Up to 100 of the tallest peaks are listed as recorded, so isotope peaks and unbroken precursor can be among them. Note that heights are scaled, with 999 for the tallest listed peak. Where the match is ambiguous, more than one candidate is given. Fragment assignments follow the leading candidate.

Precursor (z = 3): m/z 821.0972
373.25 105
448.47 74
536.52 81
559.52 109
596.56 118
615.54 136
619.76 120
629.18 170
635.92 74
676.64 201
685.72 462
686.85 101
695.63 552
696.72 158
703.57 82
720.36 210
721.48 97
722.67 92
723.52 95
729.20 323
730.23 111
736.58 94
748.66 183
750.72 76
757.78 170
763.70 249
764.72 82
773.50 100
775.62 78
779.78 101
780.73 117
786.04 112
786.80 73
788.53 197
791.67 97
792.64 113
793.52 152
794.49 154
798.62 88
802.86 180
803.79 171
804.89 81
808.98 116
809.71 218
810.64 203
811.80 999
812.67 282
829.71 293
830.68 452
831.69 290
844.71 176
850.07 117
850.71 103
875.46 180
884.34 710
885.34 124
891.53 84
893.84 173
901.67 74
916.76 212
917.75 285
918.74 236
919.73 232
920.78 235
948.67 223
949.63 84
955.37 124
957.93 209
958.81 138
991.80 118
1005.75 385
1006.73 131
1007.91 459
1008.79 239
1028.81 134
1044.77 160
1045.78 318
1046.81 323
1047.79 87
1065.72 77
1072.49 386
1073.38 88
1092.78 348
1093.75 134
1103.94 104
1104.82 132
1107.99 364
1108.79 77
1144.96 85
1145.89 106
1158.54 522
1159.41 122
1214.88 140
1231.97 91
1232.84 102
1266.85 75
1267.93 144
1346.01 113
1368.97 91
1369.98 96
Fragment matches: 884.34 -> y17++, 695.63 -> b7, 1158.54 -> b23++, 685.72 -> b13++, 1007.91 -> b20++, 1072.49 -> b21++, 1005.75 -> y10, 1107.99 -> b22++, 1092.78 -> y11, 729.20 -> b14++, 763.70 -> y7, 948.67 -> y9, 676.64 -> y6 or b13-H2O++, 893.84 -> b18++, 757.78 -> b15++, 629.18 -> b12++, 696.72 -> b7 13C, 1093.75 -> y11 13C, 1006.73 -> y10 13C, 596.56 -> b6, 850.07 -> b17++, 792.64 -> b8, 1369.98 -> b13, 949.63 -> y9 13C, 891.53 -> y8, 764.72 -> y7 13C, 775.62 -> b8-NH3, 750.72 -> y14++, 448.47 -> y4
Possible peptides:
1) RTVPAAVPGIM[Oxidation]FLSGGQSEVEATK 99%
Modified residues: oxidation on M11
Calculated monoisotopic mass: 2460.2683 Da
Cleavages seen: 15 of 23

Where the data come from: Source organism: Selaginella moellendorffii. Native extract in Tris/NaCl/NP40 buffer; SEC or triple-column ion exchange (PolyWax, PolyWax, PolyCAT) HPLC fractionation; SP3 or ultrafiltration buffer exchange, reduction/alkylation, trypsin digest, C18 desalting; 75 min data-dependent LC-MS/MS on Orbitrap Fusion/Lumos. The sample: run type: fraction series; material: green tissue; extract: native protein extract, size exclusion chromatography; fraction: SEC fraction 23. Digestion was done with trypsin. The instrument used was Orbitrap Fusion Lumos. Fragments were measured at unit resolution, so match them within 0.5 m/z.